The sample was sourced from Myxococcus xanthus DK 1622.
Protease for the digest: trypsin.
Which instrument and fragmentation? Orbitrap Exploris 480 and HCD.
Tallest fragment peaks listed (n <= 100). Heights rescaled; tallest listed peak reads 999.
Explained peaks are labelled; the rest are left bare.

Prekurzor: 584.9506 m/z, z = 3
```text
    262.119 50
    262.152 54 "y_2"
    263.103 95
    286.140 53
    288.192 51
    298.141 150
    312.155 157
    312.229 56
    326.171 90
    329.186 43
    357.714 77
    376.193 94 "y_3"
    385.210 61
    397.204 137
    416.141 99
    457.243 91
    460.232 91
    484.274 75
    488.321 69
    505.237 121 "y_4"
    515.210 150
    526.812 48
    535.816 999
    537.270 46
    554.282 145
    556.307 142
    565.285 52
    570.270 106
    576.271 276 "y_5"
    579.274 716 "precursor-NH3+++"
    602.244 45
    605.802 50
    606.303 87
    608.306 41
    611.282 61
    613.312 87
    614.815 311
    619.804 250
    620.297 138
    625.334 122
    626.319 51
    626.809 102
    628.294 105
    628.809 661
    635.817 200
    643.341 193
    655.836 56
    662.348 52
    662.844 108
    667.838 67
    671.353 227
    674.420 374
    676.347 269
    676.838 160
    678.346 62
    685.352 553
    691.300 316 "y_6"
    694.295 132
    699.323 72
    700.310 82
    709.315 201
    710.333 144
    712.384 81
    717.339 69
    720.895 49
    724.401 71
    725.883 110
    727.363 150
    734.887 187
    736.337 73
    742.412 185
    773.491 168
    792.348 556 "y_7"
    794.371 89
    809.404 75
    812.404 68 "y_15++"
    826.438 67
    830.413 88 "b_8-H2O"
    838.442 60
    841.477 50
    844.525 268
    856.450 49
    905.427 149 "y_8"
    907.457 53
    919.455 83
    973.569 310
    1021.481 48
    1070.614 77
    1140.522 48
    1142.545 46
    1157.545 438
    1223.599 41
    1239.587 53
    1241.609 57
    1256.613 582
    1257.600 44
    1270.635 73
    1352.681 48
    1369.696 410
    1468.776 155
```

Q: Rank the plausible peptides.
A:
#1 EAFNATTLITDAENSR - 0.99
Likely co-fragmented peptide: VPEAVSVLLSR, 2+, precursor 585.35. Ions: b_3 326.17, y_4 488.32, y_6 674.42, y_7 773.49, y_8 844.53, y_9 973.57, y_10 1070.61